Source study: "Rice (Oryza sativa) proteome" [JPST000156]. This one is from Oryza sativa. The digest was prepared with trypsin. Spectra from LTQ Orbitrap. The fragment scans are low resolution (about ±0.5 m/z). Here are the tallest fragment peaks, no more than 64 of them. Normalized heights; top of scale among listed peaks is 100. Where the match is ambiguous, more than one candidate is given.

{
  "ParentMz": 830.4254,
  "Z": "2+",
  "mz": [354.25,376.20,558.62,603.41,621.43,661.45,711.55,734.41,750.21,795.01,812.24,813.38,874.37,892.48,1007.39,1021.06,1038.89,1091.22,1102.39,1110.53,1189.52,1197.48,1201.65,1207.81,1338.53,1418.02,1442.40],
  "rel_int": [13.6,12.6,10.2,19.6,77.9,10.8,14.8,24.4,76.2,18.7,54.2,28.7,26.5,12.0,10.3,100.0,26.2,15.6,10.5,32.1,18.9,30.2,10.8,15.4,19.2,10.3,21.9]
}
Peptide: (pyro)-QELVDSLGTIASSGTAK
Reliability: secure
Other candidates: none
PTMs: cyclisation to pyroglutamate on the N-terminus; Elemental formula: C70H118N18O28; Monoisotopic mass: 1658.8363 Da; Intensity explained: 50%; Bond coverage: 8 of 16; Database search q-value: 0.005; Observed mass: 1658.836 Da; Order taken from the database: Q1-L3, D5-L7, G8-T9, G14-K17
Annotation: {"y4+": 376.20, "y7+": 621.43, "y8+": 734.41, "y10+": 892.48, "y13+": 1207.81, "b3+": 354.25, "b11+": 1110.53, "b12+": 1197.48, "y7-H2O+": 603.41, "y10-H2O+": 874.37, "y13-H2O+": 1189.52, "b7-H2O+": 750.21}